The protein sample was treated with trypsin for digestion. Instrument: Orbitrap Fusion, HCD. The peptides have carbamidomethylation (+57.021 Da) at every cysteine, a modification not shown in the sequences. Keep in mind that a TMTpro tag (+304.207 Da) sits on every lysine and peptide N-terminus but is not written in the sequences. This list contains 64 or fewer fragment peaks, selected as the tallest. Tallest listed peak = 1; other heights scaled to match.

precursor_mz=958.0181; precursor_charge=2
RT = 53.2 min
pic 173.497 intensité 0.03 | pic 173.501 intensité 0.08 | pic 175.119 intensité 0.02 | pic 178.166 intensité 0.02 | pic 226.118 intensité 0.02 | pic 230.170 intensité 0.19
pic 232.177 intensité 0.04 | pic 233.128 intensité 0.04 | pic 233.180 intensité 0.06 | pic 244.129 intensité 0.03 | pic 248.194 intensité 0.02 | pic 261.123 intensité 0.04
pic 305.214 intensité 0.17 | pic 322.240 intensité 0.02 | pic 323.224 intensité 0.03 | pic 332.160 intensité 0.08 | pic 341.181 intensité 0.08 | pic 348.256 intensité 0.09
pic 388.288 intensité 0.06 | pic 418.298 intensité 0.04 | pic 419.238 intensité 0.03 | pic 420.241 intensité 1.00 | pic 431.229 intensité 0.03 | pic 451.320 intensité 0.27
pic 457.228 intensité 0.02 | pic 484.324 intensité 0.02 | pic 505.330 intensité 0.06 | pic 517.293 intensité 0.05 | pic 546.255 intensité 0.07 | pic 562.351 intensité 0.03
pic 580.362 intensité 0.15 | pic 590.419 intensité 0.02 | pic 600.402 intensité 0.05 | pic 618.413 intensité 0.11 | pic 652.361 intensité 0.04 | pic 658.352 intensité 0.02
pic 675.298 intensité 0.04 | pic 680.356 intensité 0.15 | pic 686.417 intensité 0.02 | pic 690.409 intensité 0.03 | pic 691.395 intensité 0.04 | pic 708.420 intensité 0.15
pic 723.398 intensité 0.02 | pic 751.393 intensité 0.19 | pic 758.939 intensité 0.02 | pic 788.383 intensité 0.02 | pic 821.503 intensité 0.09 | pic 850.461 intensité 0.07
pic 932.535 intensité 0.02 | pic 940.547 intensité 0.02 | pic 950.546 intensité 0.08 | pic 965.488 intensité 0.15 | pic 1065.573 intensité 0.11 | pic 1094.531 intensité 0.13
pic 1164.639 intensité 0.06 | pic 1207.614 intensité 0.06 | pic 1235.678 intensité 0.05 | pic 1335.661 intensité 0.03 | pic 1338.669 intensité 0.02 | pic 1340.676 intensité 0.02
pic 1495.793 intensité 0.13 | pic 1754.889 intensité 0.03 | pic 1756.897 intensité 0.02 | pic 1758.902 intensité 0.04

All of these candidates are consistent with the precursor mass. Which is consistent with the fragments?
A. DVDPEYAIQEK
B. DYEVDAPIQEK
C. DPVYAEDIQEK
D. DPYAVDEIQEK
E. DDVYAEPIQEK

D, namely DPYAVDEIQEK. b and y ions matched to peaks: 9 for A, 9 for B, 12 for C, 18 for D and 9 for E.

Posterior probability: 99%
Identified fragments: 420.241 is b1; 451.320 is y1; 751.393 is b4; 305.214 is cleaved tag; 580.362 is y2; 680.356 is b3; 708.420 is y3; 965.488 is b6; 1495.793 is y10; 1094.531 is b7; 1065.573 is y6; 821.503 is y4; 332.160 is PYA internal; 950.546 is y5; 850.461 is b5; 546.255 is PYAVD internal; 1164.639 is y7; 1207.614 is b8; 1235.678 is y8; 517.293 is b2; 675.298 is PYAVDE internal; 233.128 is PY-CO internal; 691.395 is y3-NH3; 652.361 is a3; 261.123 is PY internal; 1335.661 is b9; 690.409 is y3-H2O; 431.229 is PYAV internal; 562.351 is y2-H2O; 932.535 is y5-H2O; 723.398 is a4; 457.228 is VDEI internal